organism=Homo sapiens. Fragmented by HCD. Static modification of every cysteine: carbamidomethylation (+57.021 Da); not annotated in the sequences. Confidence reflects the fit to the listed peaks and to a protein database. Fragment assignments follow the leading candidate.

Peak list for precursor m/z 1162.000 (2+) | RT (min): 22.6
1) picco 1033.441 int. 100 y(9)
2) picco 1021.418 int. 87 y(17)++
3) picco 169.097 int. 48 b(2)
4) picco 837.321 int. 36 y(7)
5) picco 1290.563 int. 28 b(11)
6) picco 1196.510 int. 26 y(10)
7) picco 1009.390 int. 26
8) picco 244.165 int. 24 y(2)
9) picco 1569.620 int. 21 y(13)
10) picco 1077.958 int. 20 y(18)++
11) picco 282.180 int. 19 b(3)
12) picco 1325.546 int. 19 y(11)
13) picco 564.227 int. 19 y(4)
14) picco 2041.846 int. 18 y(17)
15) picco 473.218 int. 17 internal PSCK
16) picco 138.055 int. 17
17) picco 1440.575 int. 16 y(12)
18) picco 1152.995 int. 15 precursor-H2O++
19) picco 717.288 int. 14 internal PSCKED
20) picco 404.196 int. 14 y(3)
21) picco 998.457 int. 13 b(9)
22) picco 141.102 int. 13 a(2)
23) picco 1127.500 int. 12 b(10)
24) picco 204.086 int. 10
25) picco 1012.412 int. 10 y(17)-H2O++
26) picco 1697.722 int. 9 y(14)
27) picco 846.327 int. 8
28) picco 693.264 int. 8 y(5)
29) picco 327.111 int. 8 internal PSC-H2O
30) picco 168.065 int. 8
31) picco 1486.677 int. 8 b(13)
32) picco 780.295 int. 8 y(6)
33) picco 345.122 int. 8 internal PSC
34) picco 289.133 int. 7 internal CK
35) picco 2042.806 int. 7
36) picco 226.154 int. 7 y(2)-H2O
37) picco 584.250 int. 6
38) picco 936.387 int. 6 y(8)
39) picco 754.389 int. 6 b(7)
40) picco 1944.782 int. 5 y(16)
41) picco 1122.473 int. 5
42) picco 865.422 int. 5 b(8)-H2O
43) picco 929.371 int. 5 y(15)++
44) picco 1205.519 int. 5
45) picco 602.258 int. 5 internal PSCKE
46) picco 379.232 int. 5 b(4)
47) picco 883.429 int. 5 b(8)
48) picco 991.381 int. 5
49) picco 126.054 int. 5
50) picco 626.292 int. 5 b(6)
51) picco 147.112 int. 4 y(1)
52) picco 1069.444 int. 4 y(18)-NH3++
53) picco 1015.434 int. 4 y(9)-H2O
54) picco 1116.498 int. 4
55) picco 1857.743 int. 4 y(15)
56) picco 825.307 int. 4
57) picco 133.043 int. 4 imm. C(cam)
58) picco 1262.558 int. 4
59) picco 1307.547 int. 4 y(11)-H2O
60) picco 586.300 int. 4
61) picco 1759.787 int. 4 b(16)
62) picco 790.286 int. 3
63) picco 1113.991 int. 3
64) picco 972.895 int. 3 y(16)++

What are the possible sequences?
PALPSCKEDEYPVGSECCPK
Certainty: probable

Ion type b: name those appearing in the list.
b2, b3, b4, b6, b7, b8, b9, b10, b11, b13 and b16.

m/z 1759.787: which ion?
m/z 1759.787, ion b(16), the first 16 residues (PALPSCKEDEYPVGSE), charge 1+.

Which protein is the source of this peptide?
Tumor necrosis factor receptor superfamily member 14 (TNFRSF14, Q92956), residues 37 to 56.